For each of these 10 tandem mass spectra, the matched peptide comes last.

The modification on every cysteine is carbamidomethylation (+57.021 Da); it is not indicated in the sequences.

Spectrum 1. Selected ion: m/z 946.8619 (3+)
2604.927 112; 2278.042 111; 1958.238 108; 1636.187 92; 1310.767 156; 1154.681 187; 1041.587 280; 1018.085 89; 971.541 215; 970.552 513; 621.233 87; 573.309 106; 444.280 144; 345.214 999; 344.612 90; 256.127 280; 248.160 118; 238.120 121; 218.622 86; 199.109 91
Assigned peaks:
248.160  y2+ +TK
345.214  y3+ +P
444.280  y4+ +V
970.552  y9+
1041.587  y10+ +A
1154.681  y11+ +L
1310.767  y13+ +GV
256.127  b3-H2O+
199.109  internal PT
Top candidate: ATTVSGDIVTLEVIEGVLAGQVIEVPTK
How sure: 90%
Other contenders: -
Modifications: none
Bonds covered: 7 of 27
Order not fixed by the main ion series: A1-E15, G16-V17, G20-E24, T27-K28

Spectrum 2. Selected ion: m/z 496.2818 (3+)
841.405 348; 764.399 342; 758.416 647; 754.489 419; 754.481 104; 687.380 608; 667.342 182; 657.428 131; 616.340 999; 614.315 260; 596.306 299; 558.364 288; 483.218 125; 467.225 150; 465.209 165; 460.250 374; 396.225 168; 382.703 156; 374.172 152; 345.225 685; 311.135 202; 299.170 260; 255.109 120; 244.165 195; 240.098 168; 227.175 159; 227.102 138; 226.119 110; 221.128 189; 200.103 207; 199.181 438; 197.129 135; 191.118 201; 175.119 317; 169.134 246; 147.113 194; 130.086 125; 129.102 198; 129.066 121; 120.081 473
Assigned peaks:
147.113  y1+ +K
244.165  y4++ +QVL
558.364  y5+ +A
657.428  y6+ +V
754.481  y7+ +P
129.102  y1-H2O+
130.086  y1-NH3+
191.118  a2+
120.081  imm F
Top candidate: AFNGTLEPVAQVLK
How sure: 90%
Other contenders: -
Modifications: none
Bonds covered: 5 of 13
Order not fixed by the main ion series: A1-E7, Q11-L13

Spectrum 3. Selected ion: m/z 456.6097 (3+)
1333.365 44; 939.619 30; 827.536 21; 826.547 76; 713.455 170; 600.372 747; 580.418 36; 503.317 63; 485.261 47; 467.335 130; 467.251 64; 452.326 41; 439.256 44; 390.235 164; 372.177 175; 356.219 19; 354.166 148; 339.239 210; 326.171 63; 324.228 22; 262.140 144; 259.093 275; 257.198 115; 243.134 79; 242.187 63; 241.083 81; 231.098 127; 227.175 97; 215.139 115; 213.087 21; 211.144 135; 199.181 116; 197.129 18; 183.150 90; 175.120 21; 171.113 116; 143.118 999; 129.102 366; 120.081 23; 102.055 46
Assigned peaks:
262.140  y2+ +KD
390.235  y3+ +K
503.317  y4+ +L
600.372  y5+ +P
713.455  y6+ +L
826.547  y7+ +L
939.619  y8+ +I
171.113  b2+ +GI
143.118  a2+
183.150  internal LP-CO
199.181  internal IL-CO
211.144  internal LP
215.139  internal IE-CO
227.175  internal IL
231.098  internal EE-CO
241.083  internal EE-H2O
242.187  internal LK
243.134  internal IE
257.198  internal KK
259.093  internal EE
324.228  internal LLP
339.239  internal PLK
354.166  internal IEE-H2O
356.219  internal EIL
372.177  internal IEE
452.326  internal LPLK
467.335  internal PLKK
485.261  internal IEEI
102.055  imm E
Top candidate: GIEEILLPLKKD
How sure: 99%
Other contenders: -
Modifications: none
Bonds covered: 8 of 11
Order not fixed by the main ion series: G1-I2, K11-D12

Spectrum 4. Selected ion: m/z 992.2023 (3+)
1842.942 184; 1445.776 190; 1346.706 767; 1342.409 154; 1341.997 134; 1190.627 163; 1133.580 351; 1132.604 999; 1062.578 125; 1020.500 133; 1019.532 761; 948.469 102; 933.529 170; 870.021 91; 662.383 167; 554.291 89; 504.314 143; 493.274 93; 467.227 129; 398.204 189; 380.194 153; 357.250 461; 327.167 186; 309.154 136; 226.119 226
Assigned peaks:
357.250  y3+ +PLK
504.314  y4+ +F
662.383  y6+ +AS
933.529  y9+ +GTI
1062.578  y10+ +E
1190.627  y11+ +Q
1346.706  y13+ +GV
1445.776  y14+ +V
467.227  b4+
948.469  b9+
1019.532  b10+ +A
1132.604  b11+ +I
398.204  internal PQTA
554.291  internal PQTAVG
Top candidate: LDHTPVDVAAIPQTAVGVQEGTIASFPLK
How sure: 90%
Other contenders: -
Modifications: none
Bonds covered: 12 of 28
Order not fixed by the main ion series: L1-T4, P5-A9, P12-A15, G17-V18, G21-I23, A24-S25, P27-K29

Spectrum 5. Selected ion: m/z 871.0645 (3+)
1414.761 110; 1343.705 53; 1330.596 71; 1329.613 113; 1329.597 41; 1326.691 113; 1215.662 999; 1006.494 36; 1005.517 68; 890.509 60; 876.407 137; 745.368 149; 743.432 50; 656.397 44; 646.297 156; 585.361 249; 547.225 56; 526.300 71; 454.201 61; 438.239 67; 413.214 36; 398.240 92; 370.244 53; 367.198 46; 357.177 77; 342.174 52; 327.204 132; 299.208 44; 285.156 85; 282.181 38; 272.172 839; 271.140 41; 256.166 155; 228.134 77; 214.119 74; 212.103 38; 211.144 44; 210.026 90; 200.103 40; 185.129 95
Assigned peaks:
272.172  y2+ +PR
547.225  y4+ +CD
646.297  y5+ +V
745.368  y6+ +V
876.407  y7+ +M
1329.597  y11+
228.134  b2+ +VQ
357.177  b3+ +E
454.201  internal PNNQ
Top candidate: VQELTFQCFEPNNQMVVCDPR
How sure: 90%
Other contenders: -
Modifications: only the fixed ones
Bonds covered: 8 of 20
Order not fixed by the main ion series: V1-Q2, L4-E10, P11-Q14, C18-D19, P20-R21

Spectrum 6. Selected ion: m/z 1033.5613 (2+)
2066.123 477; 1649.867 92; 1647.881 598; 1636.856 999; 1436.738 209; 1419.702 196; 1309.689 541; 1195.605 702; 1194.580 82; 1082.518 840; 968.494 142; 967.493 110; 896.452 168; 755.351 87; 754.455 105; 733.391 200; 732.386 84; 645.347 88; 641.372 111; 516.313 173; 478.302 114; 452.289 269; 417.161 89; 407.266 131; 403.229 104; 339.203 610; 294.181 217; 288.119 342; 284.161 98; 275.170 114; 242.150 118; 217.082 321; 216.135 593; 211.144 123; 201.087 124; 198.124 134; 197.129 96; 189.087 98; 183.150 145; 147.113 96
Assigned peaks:
147.113  y1+ +K
294.181  y2+ +F
407.266  y3+ +L
478.302  y4+ +A
641.372  y5+ +Y
754.455  y6+ +L
1636.856  y14+
197.129  b2-H2O+
284.161  b3-H2O+
2066.123  precursor+
Top candidate: LTSKPSNDDLLQLYALFK
How sure: 90%
Other contenders: -
Modifications: none
Bonds covered: 7 of 17
Order not fixed by the main ion series: L1-K4, P5-Q12

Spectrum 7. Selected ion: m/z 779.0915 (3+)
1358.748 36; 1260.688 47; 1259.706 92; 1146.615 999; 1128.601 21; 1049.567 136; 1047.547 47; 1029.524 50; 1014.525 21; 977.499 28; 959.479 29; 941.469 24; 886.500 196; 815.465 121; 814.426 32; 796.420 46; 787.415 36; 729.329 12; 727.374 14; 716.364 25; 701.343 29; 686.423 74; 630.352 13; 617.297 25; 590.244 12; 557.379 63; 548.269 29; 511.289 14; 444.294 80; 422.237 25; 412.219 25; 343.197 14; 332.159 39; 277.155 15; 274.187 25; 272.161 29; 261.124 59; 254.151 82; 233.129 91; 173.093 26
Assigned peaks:
274.187  y2+ +RV
444.294  y4+ +GL
557.379  y5+ +L
686.423  y6+ +E
815.465  y7+ +E
886.500  y8+ +A
1049.567  y9+ +Y
1146.615  y10+ +P
1259.706  y11+ +L
630.352  y11++
1358.748  y12+ +V
173.093  b2+ +AT
272.161  b3+ +V
343.197  b4+ +A
701.343  b8+
814.426  b9+ +L
977.499  b10+ +Y
1128.601  y10-H2O+
254.151  b3-H2O+
412.219  b5-H2O+
511.289  b6-H2O+
796.420  b9-H2O+
959.479  b10-H2O+
233.129  internal PY-CO
261.124  internal PY
277.155  internal LY
332.159  internal PYA
590.244  internal PYAEE
Top candidate: ATVASVGDLYVLPYAEELGLRV
How sure: 99%
Other contenders: -
Modifications: none
Bonds covered: 15 of 21
Order not fixed by the main ion series: A1-T2, S5-D8, G19-L20, R21-V22

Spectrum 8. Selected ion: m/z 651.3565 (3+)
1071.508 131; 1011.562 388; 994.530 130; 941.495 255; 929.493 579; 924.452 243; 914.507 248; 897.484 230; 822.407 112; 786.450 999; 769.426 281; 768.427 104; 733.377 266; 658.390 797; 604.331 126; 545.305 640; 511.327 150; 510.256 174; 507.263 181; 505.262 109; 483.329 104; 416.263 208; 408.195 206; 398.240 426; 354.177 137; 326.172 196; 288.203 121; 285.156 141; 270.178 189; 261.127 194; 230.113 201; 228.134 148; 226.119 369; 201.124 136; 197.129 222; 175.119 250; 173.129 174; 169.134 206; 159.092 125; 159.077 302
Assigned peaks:
175.119  y1+ +R
288.203  y2+ +I
416.263  y3+ +Q
545.305  y4+ +E
658.390  y5+ +L
786.450  y6+ +Q
914.507  y7+ +Q
1011.562  y8+ +P
270.178  b3+ +LGV
398.240  b4+ +Q
511.327  b5+ +I
941.495  b9+
769.426  y6-NH3+
897.484  y7-NH3+
994.530  y8-NH3+
483.329  a5+
173.129  internal TV-CO
201.124  internal TV
226.119  internal PQ
228.134  internal VQ
285.156  internal GVQ
354.177  internal PQQ
Top candidate: LGVQITVDDPQQLEQIR
How sure: 90%
Other contenders: -
Modifications: none
Bonds covered: 11 of 16
Order not fixed by the main ion series: L1-V3, T6-D9

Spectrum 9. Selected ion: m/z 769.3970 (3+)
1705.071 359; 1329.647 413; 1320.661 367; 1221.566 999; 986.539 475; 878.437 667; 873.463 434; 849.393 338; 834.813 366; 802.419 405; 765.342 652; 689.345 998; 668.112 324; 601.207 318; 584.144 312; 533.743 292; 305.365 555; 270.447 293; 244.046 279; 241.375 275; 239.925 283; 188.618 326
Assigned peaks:
689.345  y5+
802.419  y6+ +L
873.463  y7+ +A
986.539  y8+ +I
765.342  b7+
878.437  b8+ +L
1221.566  b11+ +VDE
1320.661  b12+ +V
Top candidate: (-17.03)-QRGDPVELVDEVIALWQEAR
How sure: 90%
Other contenders: -
Modifications: cyclisation to pyroglutamate on the N-terminus
Bonds covered: 7 of 19
Order not fixed by the main ion series: Q1-E7, V9-E11, W16-R20

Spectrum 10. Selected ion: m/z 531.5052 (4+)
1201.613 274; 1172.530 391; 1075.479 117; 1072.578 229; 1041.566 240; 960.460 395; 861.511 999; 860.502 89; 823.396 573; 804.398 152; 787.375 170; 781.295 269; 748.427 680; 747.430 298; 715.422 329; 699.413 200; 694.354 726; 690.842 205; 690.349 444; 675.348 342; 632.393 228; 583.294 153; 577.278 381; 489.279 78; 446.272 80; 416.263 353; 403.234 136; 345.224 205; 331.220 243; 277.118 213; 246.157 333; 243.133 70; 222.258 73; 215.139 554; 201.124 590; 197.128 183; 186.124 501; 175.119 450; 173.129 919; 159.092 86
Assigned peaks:
175.119  y1+ +R
246.157  y2+ +A
345.224  y3+ +V
416.263  y4+ +A
694.354  y6+ +YD
823.396  y7+ +E
960.460  y8+ +H
1075.479  y9+ +D
1172.530  y10+ +P
577.278  b4+
804.398  b6+ +LN
787.375  b6-NH3+
159.092  imm W
Top candidate: KFWDLNFPDHEYDAVAR
How sure: 99%
Other contenders: -
Modifications: none
Bonds covered: 11 of 16
Order not fixed by the main ion series: K1-D4, L5-N6, Y12-D13

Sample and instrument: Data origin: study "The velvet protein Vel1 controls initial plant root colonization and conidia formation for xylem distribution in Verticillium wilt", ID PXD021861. Sample species: Verticillium dahliae JR2. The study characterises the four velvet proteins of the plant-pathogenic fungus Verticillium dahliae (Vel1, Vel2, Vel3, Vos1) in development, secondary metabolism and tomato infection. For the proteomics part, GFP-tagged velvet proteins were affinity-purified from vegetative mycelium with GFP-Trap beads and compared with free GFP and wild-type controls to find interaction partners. Protease: trypsin. Instrument = Q Exactive HF. Fragment peaks have been charge-reduced to 1+ wherever their charge could be determined.